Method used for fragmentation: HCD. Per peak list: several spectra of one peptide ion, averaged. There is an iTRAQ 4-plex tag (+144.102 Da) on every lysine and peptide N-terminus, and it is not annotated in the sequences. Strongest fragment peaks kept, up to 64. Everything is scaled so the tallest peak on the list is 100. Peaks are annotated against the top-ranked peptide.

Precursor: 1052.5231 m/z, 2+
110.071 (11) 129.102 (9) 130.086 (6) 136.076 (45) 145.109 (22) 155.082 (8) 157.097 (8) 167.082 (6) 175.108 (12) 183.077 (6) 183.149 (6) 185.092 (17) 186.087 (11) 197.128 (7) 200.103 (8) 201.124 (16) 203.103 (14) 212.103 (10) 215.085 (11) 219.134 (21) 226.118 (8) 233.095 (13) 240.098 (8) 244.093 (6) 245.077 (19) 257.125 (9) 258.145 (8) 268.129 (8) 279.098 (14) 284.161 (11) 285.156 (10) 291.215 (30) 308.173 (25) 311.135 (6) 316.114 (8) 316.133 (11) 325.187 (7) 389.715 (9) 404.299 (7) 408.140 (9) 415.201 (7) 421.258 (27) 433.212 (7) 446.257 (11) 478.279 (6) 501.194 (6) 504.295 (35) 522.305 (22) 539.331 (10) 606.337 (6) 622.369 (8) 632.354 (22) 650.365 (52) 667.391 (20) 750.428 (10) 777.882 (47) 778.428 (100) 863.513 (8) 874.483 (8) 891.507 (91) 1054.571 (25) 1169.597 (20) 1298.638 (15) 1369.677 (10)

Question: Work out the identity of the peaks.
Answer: internal GV-CO at 129.10, imm Y at 136.08, intact tag at 145.11, internal GV at 157.10, internal TT-CO at 175.11, internal TT-H2O at 185.09, internal QG at 186.09, internal AQ at 200.10, y2-H2O at 201.12, internal TT at 203.10, internal MT-H2O at 215.09, y2 at 219.13, internal MT at 233.10, internal DE at 245.08, internal QQ at 257.13, internal YD at 279.10, internal QGV at 285.16, b1 at 308.17, internal DEA at 316.11, internal YDE at 408.14, b2 at 421.26, y4-H2O at 433.21, b3-H2O at 504.30, b3 at 522.31, a4 at 622.37, b4-H2O at 632.35, b4 at 650.37, a5 at 750.43, b5 at 778.43, a6 at 863.51, b6-NH3 at 874.48, b6 at 891.51, b7 at 1054.57, b8 at 1169.60, b9 at 1298.64, b10 at 1369.68

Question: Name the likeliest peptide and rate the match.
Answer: YITQQLYDEAQGVMTTV
Certainty: confident
Runners-up: n/a

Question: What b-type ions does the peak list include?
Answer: b1, b2, b3, b4, b5, b6, b7, b8, b9 and b10.

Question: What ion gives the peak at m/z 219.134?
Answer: The signal at m/z 219.134 corresponds to y2, namely the last 2 residues (TV), charge 1+.

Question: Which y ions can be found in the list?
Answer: y2.